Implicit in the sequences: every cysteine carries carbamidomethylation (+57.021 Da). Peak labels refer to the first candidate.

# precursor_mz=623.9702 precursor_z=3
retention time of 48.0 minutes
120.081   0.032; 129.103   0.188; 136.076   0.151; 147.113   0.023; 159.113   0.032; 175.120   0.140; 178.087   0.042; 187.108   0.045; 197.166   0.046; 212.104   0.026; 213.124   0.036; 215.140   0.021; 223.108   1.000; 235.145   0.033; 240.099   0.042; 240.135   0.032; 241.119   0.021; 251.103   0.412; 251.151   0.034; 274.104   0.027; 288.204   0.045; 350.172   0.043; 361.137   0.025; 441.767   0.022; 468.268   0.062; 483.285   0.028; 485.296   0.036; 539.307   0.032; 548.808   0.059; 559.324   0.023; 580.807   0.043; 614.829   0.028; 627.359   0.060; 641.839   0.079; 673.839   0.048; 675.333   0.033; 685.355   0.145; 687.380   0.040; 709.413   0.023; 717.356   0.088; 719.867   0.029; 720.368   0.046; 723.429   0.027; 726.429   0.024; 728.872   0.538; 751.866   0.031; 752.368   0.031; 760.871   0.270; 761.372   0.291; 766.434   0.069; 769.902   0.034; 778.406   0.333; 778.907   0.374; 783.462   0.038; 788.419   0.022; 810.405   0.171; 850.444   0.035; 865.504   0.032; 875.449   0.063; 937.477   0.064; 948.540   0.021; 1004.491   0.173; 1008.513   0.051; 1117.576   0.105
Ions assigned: 223.108 is a2, 728.872 is y15-CH4SO++, 251.103 is b2, 778.907 is y16-CH4SO++ 13C, 778.406 is y16-CH4SO++, 761.372 is y15++ 13C, 760.871 is y15++, 810.405 is y16++, 136.076 is immonium Y, 685.355 is y14-CH4SO++, 175.120 is y1, 717.356 is y14++, 641.839 is y13-CH4SO++, 766.434 is y8-NH3, 468.268 is y4-NH3, 548.808 is y11-CH4SO++, 673.839 is y13++, 187.108 is internal-VS, 580.807 is y11++, 350.172 is b3, 783.462 is y8, 485.296 is y4, 539.307 is y5-NH3, 159.113 is internal-VS-CO, 865.504 is y9-NH3, 752.368 is y15-H2O++ 13C, 751.866 is y15-H2O++, 274.104 is internal-SGE, 361.137 is internal-SSGE, 709.413 is y7-NH3, 441.767 is y9++
Proposed peptides:
#1 SYVSSGEMM[Oxidation]VGGLAPGRR (prob. 0.50)
#2 SYVSSGEM[Oxidation]MVGGLAPGRR (prob. 0.45)
Too few site-determining ions to place the modification firmly.
Source protein: Glial fibrillary acidic protein (GFAP, P14136)
Protein positions: 13-30
Taxon: Homo sapiens
Observed mass: 1868.889 Da

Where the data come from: Organism(s): Homo sapiens. Digest: trypsin. The technique used to fragment the peptides was HCD.